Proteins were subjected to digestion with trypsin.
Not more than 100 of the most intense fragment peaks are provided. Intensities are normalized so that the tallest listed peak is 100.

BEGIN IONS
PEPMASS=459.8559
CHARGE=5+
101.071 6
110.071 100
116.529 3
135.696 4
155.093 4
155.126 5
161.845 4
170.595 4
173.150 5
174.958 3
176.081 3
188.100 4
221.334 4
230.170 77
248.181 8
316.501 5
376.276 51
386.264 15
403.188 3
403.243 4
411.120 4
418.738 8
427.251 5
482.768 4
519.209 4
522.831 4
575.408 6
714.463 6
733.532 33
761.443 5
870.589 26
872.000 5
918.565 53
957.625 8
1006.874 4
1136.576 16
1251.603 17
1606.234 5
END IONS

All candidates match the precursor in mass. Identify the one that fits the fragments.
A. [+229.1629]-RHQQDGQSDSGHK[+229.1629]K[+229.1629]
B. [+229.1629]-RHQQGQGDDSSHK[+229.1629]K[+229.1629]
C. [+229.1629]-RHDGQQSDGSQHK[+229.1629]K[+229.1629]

B.

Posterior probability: 0.99
Ions assigned:
y1 +K[+229.1629]: 376.276
y2 +K[+229.1629]: 733.532
y3 +H: 870.589
y4 +S: 957.625
y5^2 +S: 522.831
b5^2: 418.738
b6^2 +Q: 482.768
b8 +GD: 1136.576
b9 +D: 1251.603
b4-H2O: 761.443
imm(Q): 101.071
imm(H): 110.071
whole tag: 230.170